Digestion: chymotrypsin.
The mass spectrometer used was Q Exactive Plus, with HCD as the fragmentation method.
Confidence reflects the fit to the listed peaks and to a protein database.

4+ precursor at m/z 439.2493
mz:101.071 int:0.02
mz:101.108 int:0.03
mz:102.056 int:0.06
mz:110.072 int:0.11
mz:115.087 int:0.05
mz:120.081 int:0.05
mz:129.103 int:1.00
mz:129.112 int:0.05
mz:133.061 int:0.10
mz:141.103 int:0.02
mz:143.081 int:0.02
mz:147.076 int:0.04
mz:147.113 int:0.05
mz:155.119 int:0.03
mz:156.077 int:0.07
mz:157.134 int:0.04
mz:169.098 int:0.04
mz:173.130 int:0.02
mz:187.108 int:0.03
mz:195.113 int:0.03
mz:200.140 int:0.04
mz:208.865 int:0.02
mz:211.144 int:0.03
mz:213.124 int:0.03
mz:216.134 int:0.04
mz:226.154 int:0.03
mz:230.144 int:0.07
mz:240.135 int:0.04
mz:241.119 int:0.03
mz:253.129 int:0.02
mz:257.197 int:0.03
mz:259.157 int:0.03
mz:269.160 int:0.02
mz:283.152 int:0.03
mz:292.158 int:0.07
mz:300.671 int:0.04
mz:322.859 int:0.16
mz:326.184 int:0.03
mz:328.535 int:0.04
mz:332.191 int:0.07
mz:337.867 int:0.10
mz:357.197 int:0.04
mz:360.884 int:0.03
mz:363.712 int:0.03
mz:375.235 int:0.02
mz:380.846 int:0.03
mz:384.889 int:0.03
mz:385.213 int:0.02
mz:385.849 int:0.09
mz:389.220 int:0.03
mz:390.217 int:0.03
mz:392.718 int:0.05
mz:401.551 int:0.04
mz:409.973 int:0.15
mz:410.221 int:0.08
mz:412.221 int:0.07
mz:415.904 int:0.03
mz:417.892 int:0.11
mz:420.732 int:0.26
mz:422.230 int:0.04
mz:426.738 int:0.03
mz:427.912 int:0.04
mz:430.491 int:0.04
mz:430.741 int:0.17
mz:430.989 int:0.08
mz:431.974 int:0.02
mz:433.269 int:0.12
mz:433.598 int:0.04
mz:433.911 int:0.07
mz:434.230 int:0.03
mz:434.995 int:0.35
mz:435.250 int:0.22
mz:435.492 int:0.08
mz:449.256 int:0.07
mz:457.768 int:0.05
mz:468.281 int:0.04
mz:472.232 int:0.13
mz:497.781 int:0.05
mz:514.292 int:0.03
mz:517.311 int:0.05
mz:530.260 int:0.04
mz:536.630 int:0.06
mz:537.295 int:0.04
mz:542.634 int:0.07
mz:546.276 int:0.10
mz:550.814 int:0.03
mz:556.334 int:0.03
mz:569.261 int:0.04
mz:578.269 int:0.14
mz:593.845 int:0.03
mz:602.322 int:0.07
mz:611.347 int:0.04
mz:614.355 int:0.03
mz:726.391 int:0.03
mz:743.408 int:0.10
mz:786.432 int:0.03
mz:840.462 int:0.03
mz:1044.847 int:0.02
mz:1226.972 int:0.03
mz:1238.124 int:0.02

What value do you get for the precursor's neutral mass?
1752.968 Da, obtained as 4 × (m/z − 1.00728).

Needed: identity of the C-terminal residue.
Asparagine (N).

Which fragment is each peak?
y1 = 133.06, y3 = 389.22, y3^2 = 195.11, y4 = 517.31, y4^2 = 259.16, y6 = 743.41, y7 = 840.46, y7^2 = 420.73, y10^3 = 384.89, y14^3 = 542.63, b5 = 602.32, b8^2 = 457.77, b9^3 = 337.87, y6-17 = 726.39, y7-17^2 = 412.22, b2-18 = 240.14, b2-17 = 241.12, b6-17^2 = 357.20, b7-17^2 = 392.72, b8-17^2 = 449.26, b9-17^2 = 497.78, a1 = 101.11, precursor-17^4 = 435.00, Q immonium = 101.07, E immonium = 102.06, precursor-17^4 M+1 = 435.25

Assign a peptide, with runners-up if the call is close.
KEESKKALPPEKKQN
Match confidence: 0.99

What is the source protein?
Heterogeneous nuclear ribonucleoprotein U (HNRNPU, Q00839), residues 670 to 684.

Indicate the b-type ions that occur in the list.
b5, b8 and b9.